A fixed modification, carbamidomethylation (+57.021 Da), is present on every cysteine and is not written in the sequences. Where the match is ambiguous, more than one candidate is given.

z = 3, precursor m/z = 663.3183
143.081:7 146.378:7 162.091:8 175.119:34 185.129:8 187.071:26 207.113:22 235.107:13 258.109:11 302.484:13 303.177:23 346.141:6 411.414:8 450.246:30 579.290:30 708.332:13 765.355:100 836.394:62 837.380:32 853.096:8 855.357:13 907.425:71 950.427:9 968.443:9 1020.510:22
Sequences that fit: {"FSESFAEGLIAAGEEFGAR": "99%"}
Chemical formula: C89H130N22O30
Calculated mass: 1986.9323 Da
Fragment matches: 765.355: y7, 907.425: y9, 836.394: y8, 175.119: y1, 579.290: y5, 450.246: y4, 187.071: internal EG, 303.177: y3, 207.113: a2, 1020.510: y10, 235.107: b2, 855.357: b8, 708.332: y6, 258.109: internal AEG, 950.427: b9-18, 968.443: b9, 185.129: internal IA, 143.081: internal AA, 346.141: b3-18

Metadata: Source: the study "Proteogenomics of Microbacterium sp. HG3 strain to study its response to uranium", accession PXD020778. Species sampled: Microbacterium sp. The sample: strain: HG3. Cleaved with trypsin. Which instrument? Q Exactive HF.